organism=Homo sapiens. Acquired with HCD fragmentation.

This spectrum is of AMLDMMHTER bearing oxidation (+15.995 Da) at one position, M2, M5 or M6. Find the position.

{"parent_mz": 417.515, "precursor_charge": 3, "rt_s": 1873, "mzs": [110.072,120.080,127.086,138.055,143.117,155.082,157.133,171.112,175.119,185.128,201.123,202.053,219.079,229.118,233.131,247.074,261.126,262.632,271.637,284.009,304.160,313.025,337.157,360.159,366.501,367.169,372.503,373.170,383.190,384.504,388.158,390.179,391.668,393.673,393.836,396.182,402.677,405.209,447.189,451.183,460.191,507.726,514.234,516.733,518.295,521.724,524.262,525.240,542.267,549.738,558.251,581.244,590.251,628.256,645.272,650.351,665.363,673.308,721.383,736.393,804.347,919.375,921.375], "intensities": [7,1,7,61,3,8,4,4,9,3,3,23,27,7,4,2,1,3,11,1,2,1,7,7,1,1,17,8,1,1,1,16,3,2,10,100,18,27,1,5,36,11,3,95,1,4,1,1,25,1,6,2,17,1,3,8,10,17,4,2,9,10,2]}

Putting the modification on M2 matches b2+ at 219.079, y7++ at 460.191 and y8++ at 516.733; putting it on M5 does not. The ion evidence from b2+ at 219.079, y7++ at 460.191 and y8++ at 516.733 matches a modified M2 and not a modification on M6. The modified site is M2, giving AM(+15.99)LDMMHTER.

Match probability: 0.99
Labelled peaks:
175.119,y1+ +R
304.160,y2+ +E
405.209,y3+ +T
542.267,y4+ +H
271.637,y4++
673.308,y5+ +M
337.157,y5++
804.347,y6+ +M
402.677,y6++
919.375,y7+ +D
460.191,y7++
516.733,y8++ +L
590.251,y9++ +M(+15.99)
393.836,y9+++
219.079,b2+ +AM(+15.99)
447.189,b4+ +LD
524.262,y4-H2O+
525.240,y4-NH3+
262.632,y4-H2O++
393.673,y6-H2O++
451.183,y7-H2O++
507.726,y8-H2O++
558.251,y9-CH4SO++
581.244,y9-H2O++
155.082,b2-CH4SO+
383.190,b4-CH4SO+
514.234,b5-CH4SO+
645.272,b6-CH4SO+
396.182,precursor-CH4SO+++
201.123,internal LD-CO
229.118,internal LD
233.131,internal M(+15.99)L-CO
247.074,internal DM
261.126,internal M(+15.99)L
360.159,internal LDM
110.072,immonium H